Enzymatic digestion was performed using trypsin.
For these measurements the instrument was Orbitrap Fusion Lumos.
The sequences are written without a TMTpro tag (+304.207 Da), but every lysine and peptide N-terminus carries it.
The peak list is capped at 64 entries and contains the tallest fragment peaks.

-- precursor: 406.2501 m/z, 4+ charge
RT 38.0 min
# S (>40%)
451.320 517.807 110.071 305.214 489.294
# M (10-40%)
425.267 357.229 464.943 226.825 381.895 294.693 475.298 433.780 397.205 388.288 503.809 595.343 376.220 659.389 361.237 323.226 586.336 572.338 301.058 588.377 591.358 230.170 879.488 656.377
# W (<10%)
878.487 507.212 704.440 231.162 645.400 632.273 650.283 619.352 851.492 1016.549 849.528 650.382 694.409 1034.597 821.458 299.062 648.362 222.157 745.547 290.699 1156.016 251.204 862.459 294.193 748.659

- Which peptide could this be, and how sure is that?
  RFIQQGHK
Confidence in the match: secure, 99%

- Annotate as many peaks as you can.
  y1 at 451.32 | y2 at 588.38 | y2++ at 294.69 | y3 at 645.40 | b1++ at 231.16 | b3++ at 361.24 | b4 at 849.53 | b4++ at 425.27 | b5++ at 489.29 | b6 at 1034.60 | b6++ at 517.81 | b7++ at 586.34 | b2-NH3 at 591.36 | b3-NH3 at 704.44 | H immonium at 110.07 | whole tag at 305.21

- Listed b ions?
  b1, b3, b4, b5, b6 and b7.

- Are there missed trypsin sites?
  Number missed: 1, directly after R1.

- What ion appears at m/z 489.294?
  That peak, m/z 489.294, is b5++: the first 5 residues (RFIQQ), charge 2+.

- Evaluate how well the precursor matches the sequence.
  Theory gives m/z 406.2500; the error is then +0.2 ppm.